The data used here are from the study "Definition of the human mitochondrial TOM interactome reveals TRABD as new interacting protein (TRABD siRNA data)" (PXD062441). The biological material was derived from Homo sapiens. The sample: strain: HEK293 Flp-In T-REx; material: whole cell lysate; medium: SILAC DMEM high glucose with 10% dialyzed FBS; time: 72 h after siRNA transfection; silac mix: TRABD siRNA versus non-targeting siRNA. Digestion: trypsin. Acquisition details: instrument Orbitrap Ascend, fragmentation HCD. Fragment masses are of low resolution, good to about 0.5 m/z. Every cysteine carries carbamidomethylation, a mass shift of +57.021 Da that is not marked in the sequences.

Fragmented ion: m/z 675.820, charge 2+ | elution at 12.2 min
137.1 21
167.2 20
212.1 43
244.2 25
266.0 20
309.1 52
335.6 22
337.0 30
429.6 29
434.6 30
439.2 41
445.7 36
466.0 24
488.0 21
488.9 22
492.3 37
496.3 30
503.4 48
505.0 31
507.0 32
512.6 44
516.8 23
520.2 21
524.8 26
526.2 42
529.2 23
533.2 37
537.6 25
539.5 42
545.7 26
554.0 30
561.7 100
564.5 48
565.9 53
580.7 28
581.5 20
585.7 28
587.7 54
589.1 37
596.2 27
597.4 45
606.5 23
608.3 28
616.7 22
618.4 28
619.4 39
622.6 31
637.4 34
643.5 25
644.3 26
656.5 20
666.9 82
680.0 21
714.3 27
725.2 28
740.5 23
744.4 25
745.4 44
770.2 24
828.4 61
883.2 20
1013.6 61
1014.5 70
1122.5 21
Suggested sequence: IDASK[Label:13C(6)15N(2)]NEEDEGK[Label:13C(6)15N(2)]
Confidence: almost certain
Competing matches: none
Modifications: a heavy SILAC label on K5 and a heavy SILAC label on K12 | Calculated monoisotopic mass: 1349.6282 Da | Explained intensity: 17% | Cleavages seen: 4 of 11 | Protein's organism: Homo sapiens
Fragment annotation:
137.1: y1-H2O
212.1: y2
526.2: y9++
619.4: y11++ or b6-H2O
637.4: b6
666.9: p-H2O++
714.3: y6
828.4: y7
1122.5: y10 or b10-NH3